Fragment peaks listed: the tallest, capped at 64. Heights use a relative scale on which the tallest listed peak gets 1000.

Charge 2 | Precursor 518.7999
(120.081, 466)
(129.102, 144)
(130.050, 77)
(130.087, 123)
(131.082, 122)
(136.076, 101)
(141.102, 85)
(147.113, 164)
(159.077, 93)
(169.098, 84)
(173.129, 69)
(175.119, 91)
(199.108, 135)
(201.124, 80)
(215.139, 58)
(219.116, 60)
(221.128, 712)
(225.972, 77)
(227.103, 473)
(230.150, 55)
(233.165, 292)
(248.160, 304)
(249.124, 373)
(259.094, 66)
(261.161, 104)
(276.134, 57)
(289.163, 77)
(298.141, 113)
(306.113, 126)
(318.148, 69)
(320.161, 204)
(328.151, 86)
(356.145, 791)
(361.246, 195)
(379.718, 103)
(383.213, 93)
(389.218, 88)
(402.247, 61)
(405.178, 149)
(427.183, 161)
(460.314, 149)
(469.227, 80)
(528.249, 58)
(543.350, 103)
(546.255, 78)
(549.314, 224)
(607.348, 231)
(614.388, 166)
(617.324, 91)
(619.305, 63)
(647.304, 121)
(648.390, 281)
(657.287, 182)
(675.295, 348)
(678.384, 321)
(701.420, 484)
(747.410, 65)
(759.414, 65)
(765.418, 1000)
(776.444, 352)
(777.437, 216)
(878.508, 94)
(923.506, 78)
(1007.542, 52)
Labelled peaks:
m/z 120.081: immonium F
m/z 776.444: y6
m/z 233.165: a2
m/z 648.390: y5
m/z 549.314: y4
m/z 261.161: b2
m/z 175.119: y1
m/z 389.218: b3
m/z 923.506: y7
m/z 289.163: y2
m/z 759.414: y6-17
m/z 402.247: y3
Candidate: LFQVFLNR (prob. 0.99)
Formula: C50H77N13O11 | Bonds covered: 7 of 7 | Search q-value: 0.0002 | Order not shown by the fragments: none

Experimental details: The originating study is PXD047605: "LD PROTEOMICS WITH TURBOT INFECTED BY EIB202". Sample from Scophthalmus maximus. Recorded for this sample: material: liver lipid droplets; time: 48 hours post-injection; treatment: PBS injection (control). Digestion was done with trypsin. Spectra from Q Exactive HF, fragmentation method HCD.